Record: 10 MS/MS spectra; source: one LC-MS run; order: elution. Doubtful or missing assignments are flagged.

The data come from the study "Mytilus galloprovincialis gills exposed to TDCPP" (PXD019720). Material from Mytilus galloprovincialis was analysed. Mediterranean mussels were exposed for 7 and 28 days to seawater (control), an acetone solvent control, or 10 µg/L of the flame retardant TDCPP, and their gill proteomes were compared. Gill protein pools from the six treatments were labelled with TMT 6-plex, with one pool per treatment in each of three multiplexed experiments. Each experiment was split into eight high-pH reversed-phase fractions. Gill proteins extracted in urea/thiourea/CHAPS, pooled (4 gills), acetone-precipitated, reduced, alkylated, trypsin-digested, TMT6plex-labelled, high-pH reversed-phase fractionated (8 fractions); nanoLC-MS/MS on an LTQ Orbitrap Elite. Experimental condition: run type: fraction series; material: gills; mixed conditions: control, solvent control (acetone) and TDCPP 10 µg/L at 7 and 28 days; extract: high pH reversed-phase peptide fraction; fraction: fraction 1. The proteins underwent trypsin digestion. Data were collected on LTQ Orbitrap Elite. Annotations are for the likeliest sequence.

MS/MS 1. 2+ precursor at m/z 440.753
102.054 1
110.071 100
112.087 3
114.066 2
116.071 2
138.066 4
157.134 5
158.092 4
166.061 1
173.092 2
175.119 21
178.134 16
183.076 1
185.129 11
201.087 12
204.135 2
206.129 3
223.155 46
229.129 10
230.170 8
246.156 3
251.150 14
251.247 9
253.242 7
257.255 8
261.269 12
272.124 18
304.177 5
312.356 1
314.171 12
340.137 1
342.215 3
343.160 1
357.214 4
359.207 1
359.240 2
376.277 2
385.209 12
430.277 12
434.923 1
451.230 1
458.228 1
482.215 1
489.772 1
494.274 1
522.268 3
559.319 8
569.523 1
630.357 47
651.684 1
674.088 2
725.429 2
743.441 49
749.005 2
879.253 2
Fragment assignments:
175.119 → y1
246.156 → y2
359.240 → y3
430.277 → y4
559.319 → y5
630.357 → y6
743.441 → y7
251.150 → b2
451.230 → b4
522.268 → b5
158.092 → y1-NH3
229.129 → y2-NH3
342.215 → y3-NH3
725.429 → y7-H2O
304.177 → b3-H2O
223.155 → a2
494.274 → a5
157.134 → internal-LA-CO
173.092 → internal-AE-CO
183.076 → internal-AE-H2O
185.129 → internal-LA
201.087 → internal-AE
272.124 → internal-AEA
314.171 → internal-LAE
385.209 → internal-LAEA
102.054 → Imm-E
110.071 → Imm-H
112.087 → Imm-R-NH3
Proposed peptide: HLAEAIAR (0.99)
PTMs: none; Calculated mass: 879.4926 Da; Matched intensity: 80%; Bonds covered: 7 of 7; Protein: U-box domain-containing protein (MGAL_10B000890, A0A8B6HT10); Residues the ladder does not order: none

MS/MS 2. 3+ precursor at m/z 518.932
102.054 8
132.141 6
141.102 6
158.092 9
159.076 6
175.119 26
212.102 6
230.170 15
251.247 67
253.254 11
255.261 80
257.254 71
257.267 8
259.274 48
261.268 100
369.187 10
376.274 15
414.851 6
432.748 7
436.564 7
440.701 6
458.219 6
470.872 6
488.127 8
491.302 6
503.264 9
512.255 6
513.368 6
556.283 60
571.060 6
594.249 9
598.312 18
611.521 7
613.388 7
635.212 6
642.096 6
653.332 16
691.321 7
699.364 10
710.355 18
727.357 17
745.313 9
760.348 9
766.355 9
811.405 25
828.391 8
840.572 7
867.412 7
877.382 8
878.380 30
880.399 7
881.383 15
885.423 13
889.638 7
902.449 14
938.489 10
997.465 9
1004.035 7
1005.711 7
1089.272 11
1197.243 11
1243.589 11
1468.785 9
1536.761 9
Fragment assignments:
175.119 → y1
556.283 → y6
653.332 → y7
710.355 → y8
811.405 → y9
997.465 → y11
902.449 → b7
158.092 → y1-NH3
369.187 → y4-NH3
598.312 → b4-NH3
727.357 → b5-NH3
828.391 → b6-NH3
885.423 → b7-NH3
212.102 → internal-GPG
102.054 → Imm-E
230.170 → intact tag
Proposed peptide: [+229.1629]-GDRGETGPP[+15.9949]GPGGR (0.35) / something else (0.65)

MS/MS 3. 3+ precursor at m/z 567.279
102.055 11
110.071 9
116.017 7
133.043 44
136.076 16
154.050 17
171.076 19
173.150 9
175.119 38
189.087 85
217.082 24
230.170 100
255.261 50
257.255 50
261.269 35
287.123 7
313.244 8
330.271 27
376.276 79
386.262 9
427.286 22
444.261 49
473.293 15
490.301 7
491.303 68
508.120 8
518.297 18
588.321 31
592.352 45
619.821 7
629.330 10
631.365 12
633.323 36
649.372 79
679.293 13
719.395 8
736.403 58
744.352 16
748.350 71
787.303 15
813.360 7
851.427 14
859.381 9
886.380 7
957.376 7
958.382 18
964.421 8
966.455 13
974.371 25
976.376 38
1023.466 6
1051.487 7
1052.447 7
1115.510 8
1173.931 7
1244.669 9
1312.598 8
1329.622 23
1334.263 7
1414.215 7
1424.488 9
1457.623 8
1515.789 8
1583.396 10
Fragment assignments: no ion series assigned
Proposed peptide: no reliable match

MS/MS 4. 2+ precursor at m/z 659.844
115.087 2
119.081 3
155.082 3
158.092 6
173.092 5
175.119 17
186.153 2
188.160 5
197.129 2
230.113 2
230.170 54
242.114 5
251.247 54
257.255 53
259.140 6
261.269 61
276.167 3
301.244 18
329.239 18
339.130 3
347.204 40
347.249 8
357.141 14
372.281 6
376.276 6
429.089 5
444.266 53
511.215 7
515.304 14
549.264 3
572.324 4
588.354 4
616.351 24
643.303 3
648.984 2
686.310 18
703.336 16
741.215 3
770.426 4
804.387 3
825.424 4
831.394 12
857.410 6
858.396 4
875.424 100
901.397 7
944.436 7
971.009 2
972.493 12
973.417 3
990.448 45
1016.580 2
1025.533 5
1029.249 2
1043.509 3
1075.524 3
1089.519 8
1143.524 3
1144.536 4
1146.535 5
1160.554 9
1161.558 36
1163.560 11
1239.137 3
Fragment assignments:
175.119 → y1
276.167 → y2
347.204 → y3
549.264 → y5
703.336 → y7
804.387 → y8
875.424 → y9
990.448 → y10
329.239 → b1
444.266 → b2
515.304 → b3
616.351 → b4
770.426 → b6
972.493 → b8
158.092 → y1-NH3
259.140 → y2-NH3
686.310 → y7-NH3
857.410 → y9-H2O
858.396 → y9-NH3
973.417 → y10-NH3
301.244 → a1
588.354 → a4
155.082 → internal-PG
173.092 → internal-AT
242.114 → internal-PGS
357.141 → internal-PGSD
230.170 → intact tag
Proposed peptide: [+229.1629]-VN[+0.9840]ATPGSDATR (0.99)
PTMs: a TMT 6/10/11-plex tag on the N-terminus and deamidation on N2; Calculated mass: 1317.6727 Da; Matched intensity: 58%; Bonds covered: 8 of 10; Protein: Calponin-homology (CH) domain-containing protein (MGAL_10B092334B, A0A8B6CEG0); Residues the ladder does not order: P5-G6, S7-D8

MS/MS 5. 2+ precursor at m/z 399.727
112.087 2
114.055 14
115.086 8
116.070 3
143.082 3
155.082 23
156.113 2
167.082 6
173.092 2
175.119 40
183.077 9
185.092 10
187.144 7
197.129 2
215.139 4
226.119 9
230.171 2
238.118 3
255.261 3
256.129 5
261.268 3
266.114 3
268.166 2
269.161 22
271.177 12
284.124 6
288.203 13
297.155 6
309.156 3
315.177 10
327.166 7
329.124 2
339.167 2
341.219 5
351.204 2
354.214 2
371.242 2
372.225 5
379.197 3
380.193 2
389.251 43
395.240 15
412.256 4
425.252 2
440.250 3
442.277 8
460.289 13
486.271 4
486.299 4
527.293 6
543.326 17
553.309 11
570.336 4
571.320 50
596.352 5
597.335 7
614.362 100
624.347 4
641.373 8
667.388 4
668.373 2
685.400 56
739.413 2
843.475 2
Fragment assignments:
175.119 → y1
543.326 → y5
614.362 → y6
185.092 → b2
256.129 → b3
327.166 → b4
596.352 → y6-H2O
597.335 → y6-NH3
167.082 → b2-H2O
238.118 → b3-H2O
309.156 → b4-H2O
440.250 → internal-PAASL
112.087 → Imm-R-NH3
Proposed peptide: SPAASLPR (0.85) / SPAASPLR (0.05)
PTMs: none; Calculated mass: 797.4396 Da; Matched intensity: 32%; Bonds covered: 4 of 7; Protein: Histone-lysine N-methyltransferase MLL5 (MGAL_10B061827, A0A8B6EPR7); Residues the ladder does not order: S1-P2, S5-P7

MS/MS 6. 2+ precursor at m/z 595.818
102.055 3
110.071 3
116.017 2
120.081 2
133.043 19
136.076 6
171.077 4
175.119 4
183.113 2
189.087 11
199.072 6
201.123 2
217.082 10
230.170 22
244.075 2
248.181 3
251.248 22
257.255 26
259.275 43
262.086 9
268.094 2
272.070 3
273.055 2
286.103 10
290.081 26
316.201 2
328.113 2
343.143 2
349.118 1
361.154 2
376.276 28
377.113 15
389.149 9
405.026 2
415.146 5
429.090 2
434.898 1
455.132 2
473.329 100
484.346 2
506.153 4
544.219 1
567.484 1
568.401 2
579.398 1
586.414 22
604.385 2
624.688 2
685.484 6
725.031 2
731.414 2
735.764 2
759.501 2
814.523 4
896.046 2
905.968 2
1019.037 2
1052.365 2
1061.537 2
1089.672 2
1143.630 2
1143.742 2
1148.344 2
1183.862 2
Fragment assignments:
376.276 → y1
473.329 → y2
586.414 → y3
685.484 → y4
814.523 → y5
217.082 → b2
377.113 → b3
506.153 → b4
568.401 → y3-H2O
199.072 → b2-H2O
189.087 → a2
349.118 → a3
262.086 → internal-EC[+57.0215]-CO
272.070 → internal-EC[+57.0215]-H2O
290.081 → internal-EC[+57.0215]
389.149 → internal-C[+57.0215]EV
102.055 → Imm-E
133.043 → Imm-C(cam)
230.170 → intact tag
Proposed peptide: SEC[+57.0215]EVLPK[+229.1629] (0.99)
PTMs: carbamidomethylation on C3 and a TMT 6/10/11-plex tag on K8; Calculated mass: 1189.6216 Da; Matched intensity: 61%; Bonds covered: 6 of 7; Protein: P-type domain-containing protein (MGAL_10B015220, A0A8B6D9K2); Residues the ladder does not order: S1-E2

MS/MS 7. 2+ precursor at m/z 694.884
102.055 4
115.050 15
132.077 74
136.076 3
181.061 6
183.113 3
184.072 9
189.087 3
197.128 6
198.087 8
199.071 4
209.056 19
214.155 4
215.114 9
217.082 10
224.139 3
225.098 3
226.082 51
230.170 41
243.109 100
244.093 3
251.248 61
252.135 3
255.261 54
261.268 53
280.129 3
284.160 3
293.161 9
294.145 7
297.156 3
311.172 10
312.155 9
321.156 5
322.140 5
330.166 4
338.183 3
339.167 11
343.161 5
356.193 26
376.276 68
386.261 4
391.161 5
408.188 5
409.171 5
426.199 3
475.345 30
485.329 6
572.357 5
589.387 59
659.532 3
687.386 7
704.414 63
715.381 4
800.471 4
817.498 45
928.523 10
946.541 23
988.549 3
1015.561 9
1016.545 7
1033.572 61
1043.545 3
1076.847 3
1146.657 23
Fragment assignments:
376.276 → y1
475.345 → y2
589.387 → y3
704.414 → y4
817.498 → y5
946.541 → y6
1033.572 → y7
1146.657 → y8
243.109 → b2
356.193 → b3
572.357 → y3-NH3
687.386 → y4-NH3
800.471 → y5-NH3
928.523 → y6-H2O
1015.561 → y7-H2O
1016.545 → y7-NH3
225.098 → b2-H2O
226.082 → b2-NH3
338.183 → b3-H2O
339.167 → b3-NH3
426.199 → b4-NH3
215.114 → a2
189.087 → internal-SE-CO
199.071 → internal-SE-H2O
217.082 → internal-SE
312.155 → internal-LSE-H2O
330.166 → internal-LSE
343.161 → internal-LDN
102.055 → Imm-E
230.170 → intact tag
Proposed peptide: NQLSELDNVK[+229.1629] (0.99)
PTMs: a TMT 6/10/11-plex tag on K10; Calculated mass: 1387.7510 Da; Matched intensity: 63%; Bonds covered: 8 of 9; Protein: Tektin (MGAL_10B026084, A0A8B6GHQ1); Residues the ladder does not order: N1-Q2

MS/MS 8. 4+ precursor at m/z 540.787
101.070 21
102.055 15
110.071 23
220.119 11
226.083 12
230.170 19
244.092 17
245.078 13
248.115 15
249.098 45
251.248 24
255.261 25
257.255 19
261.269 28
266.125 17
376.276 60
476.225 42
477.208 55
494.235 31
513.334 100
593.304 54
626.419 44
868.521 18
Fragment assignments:
376.276 → y1
513.334 → y2
626.419 → y3
868.521 → y5
266.125 → b2
494.235 → b4
593.304 → b5
248.115 → b2-H2O
249.098 → b2-NH3
476.225 → b4-H2O
477.208 → b4-NH3
101.070 → a1
244.092 → internal-QD
245.078 → internal-DE
102.055 → Imm-E
110.071 → Imm-H
230.170 → intact tag
Proposed peptide: QHIDVVQDEVENQLHK[+229.1629] (0.90)
PTMs: a TMT 6/10/11-plex tag on K16; Calculated mass: 2159.1174 Da; Matched intensity: 83%; Bonds covered: 7 of 15; Protein: Tektin (MGAL_10B039022, A0A8B6CY60); Residues the ladder does not order: Q1-H2, I3-D4, V6-E11, N12-Q13

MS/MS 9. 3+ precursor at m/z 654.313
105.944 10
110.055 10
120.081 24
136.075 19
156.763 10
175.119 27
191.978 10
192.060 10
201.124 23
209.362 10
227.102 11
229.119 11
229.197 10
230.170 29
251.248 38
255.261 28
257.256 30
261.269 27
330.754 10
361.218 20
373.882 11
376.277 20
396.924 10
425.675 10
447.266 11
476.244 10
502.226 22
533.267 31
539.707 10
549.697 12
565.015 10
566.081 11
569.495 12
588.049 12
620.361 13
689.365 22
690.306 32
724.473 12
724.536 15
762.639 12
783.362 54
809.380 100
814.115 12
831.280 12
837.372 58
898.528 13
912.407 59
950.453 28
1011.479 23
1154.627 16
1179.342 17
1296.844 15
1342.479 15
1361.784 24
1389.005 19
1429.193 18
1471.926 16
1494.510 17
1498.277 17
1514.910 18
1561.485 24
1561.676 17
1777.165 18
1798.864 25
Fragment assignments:
175.119 → y1
361.218 → y3
476.244 → y4
533.267 → y5
783.362 → y7
912.407 → y8
1011.479 → y9
502.226 → b4
690.306 → b6
837.372 → b7
950.453 → b8
809.380 → a7
120.081 → Imm-F
136.075 → Imm-Y
Proposed peptide: ERTDTSFIVESYGDSVR (0.99)
PTMs: none; Calculated mass: 1959.9174 Da; Matched intensity: 39%; Bonds covered: 10 of 16; Protein: Uncharacterized protein (MGAL_10B007170, A0A8B6D801); Residues the ladder does not order: E1-D4, T5-S6, S11-Y12, S15-V16

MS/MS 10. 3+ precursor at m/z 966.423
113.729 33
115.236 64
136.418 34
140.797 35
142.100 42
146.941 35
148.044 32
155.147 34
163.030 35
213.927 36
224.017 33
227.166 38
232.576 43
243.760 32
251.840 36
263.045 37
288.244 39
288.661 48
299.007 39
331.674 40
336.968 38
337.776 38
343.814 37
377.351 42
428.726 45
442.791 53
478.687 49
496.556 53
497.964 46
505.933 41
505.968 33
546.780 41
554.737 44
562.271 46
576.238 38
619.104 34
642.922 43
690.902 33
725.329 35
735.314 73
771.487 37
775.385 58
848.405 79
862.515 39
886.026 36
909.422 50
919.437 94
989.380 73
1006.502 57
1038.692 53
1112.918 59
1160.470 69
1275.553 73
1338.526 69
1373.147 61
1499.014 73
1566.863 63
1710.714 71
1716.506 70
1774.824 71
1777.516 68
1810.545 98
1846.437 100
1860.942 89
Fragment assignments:
562.271 → y4
775.385 → y7
1275.553 → y11
735.314 → b4
848.405 → b5
919.437 → b6
Proposed peptide: [+229.1629]-C[+57.0215]ETDIATEC[+57.0215]QANPC[+57.0215]QN[+0.9840]GGVC[+57.0215]LNR (0.65) / something else (0.35)